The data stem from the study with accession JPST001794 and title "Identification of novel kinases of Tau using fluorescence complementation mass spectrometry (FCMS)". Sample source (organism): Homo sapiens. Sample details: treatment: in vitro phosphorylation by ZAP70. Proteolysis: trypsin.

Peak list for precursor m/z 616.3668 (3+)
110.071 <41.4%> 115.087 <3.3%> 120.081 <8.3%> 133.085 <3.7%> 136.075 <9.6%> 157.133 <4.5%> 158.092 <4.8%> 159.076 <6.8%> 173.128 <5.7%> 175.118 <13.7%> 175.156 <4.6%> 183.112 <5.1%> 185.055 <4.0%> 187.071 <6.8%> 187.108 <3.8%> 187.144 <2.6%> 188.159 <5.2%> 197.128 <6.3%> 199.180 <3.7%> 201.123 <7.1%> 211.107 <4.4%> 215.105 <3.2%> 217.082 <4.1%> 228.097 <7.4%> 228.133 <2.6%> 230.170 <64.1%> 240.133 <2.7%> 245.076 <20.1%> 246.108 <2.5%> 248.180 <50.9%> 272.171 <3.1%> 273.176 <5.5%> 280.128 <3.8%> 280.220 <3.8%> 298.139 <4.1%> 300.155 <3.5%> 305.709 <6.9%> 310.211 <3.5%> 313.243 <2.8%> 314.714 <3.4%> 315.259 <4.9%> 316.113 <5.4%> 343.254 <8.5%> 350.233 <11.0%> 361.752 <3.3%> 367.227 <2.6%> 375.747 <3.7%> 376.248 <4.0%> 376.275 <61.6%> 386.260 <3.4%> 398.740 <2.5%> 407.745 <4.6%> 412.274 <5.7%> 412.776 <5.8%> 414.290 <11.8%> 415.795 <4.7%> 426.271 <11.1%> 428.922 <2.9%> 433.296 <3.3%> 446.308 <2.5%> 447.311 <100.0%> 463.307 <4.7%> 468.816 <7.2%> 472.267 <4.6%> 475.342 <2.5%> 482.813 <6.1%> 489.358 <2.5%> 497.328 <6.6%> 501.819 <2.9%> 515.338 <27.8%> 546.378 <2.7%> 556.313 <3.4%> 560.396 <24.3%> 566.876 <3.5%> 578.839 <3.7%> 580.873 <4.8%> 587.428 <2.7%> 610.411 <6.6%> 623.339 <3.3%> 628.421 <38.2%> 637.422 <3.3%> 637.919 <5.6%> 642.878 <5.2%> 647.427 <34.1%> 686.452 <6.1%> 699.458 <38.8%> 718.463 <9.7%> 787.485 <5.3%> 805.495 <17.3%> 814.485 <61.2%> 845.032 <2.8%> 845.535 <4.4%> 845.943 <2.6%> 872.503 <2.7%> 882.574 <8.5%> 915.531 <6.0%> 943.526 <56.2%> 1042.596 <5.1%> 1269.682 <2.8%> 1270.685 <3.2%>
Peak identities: 376.275 [y(1)], 447.311 [y(2)], 560.396 [y(3)], 647.427 [y(4)], 718.463 [y(5)], 805.495 [y(6)], 343.254 [b(1)], 414.290 [b(2)], 515.338 [b(3)], 628.421 [b(4)], 699.458 [b(5)], 814.485 [b(6)], 943.526 [b(7)], 1042.596 [b(8)], 787.485 [y(6)-18], 497.328 [b(3)-18], 610.411 [b(4)-18], 1269.682 [b(11)-18], 315.259 [a(1)], 915.531 [a(7)], 159.076 [int(SA)], 173.128 [int(SL-28)], 183.112 [int(SL-18)], 187.071 [int(AD)], 187.108 [int(VS)], 201.123 [int(SL)], 217.082 [int(DE-28)], 228.097 [int(SAS-18)], 245.076 [int(DE)], 246.108 [int(SAS)], 300.155 [int(LAD)], 316.113 [int(ADE)], 230.170 [tag ion], 1270.685 [b(11)-18+i]
Proposed sequence: (+229.16)-LATLADEVSASLAK(+229.16)
Probability: 99%
PTMs: a TMT 6/10/11-plex tag on the N-terminus and a TMT 6/10/11-plex tag on K14 | Elemental formula: C76[13C]8H145N17[15N]2O26 | Monoisotopic mass: 1846.0817 Da | Precursor error: -1.7 ppm | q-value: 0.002 | Taxon: Homo sapiens | Measured neutral mass: 1846.079 Da | Termini: one end was not made by the enzyme